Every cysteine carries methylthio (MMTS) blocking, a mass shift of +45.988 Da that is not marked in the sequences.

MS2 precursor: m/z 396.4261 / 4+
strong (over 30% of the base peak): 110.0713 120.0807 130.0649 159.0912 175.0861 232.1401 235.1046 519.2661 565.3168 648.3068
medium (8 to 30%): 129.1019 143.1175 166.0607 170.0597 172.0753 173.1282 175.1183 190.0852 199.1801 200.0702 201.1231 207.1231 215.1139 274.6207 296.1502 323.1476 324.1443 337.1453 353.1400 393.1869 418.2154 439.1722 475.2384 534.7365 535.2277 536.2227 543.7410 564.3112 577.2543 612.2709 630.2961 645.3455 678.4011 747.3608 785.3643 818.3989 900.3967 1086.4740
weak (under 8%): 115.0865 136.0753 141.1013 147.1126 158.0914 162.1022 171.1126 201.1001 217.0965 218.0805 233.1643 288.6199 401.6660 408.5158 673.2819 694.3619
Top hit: DFPHWDHETWGR
Certainty: confident, 99%
Runners-up: n/a
Calculated monoisotopic mass: 1581.6749 Da
Mass error: +0.2 ppm
Intensity explained: 58%
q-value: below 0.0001
From protein: Adenine deaminase (AAH1, P53909)
Residues the ladder does not order: D1-P3
Marked peaks:
175.1183  y1
232.1401  y2
418.2154  y3
519.2661  y4
648.3068  y5
785.3643  y6
393.1869  y6²⁺
900.3967  y7
1086.4740  y8
543.7410  y8²⁺
612.2709  y9²⁺
408.5158  y9³⁺
158.0914  y1-NH3
215.1139  y2-NH3
201.1001  y3-NH3²⁺
630.2961  y5-H2O
534.7365  y8-H2O²⁺
535.2277  y8-NH3²⁺
235.1046  a2
296.1502  int(HW-CO)
324.1443  int(HW)
439.1722  int(HWD)
536.2227  int(PHWD)
673.2819  int(PHWDH)
110.0713  immonium H
120.0807  immonium F
159.0912  immonium W

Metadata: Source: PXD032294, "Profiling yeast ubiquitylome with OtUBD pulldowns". Taxonomy: Saccharomyces cerevisiae. Recorded for this sample: material: whole cell lysate, affinity pulldown eluate; medium: YPD; time: mid-exponential phase. Proteolysis was carried out with trypsin. Instrument used: Q Exactive.